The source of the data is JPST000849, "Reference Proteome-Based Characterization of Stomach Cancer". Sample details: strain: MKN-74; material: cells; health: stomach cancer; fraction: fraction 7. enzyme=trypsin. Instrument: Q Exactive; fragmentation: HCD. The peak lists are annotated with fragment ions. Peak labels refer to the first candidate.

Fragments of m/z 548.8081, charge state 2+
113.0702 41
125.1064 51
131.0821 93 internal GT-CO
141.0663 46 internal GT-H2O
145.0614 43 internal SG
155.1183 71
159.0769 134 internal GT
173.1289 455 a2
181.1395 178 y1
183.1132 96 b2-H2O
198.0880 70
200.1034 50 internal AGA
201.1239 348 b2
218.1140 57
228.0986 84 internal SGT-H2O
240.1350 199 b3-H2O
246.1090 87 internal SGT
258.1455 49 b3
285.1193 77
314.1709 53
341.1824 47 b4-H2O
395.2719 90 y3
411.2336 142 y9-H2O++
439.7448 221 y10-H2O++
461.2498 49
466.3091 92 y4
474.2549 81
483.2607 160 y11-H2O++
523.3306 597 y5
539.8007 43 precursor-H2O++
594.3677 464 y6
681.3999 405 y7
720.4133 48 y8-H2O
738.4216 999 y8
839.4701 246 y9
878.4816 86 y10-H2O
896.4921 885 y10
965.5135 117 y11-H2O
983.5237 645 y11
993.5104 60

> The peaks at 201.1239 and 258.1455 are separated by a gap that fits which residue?
Gap: 57.0216 | Match: glycine (G) | Residue mass: 57.0215

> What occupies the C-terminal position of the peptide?
The residue is arginine (R).

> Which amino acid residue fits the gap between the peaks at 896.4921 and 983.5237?
It works out to 87.0316, which fits serine (S) (residue mass 87.0320).

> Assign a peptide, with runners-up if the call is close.
LSGTGSAGATIR(+6.02)
How sure: 99%
Lower-ranked matches: none in contention

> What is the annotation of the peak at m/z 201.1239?
Peak m/z 201.1239 -> b2: the first 2 residues (LS), charge 1+.

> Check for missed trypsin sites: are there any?
There are none.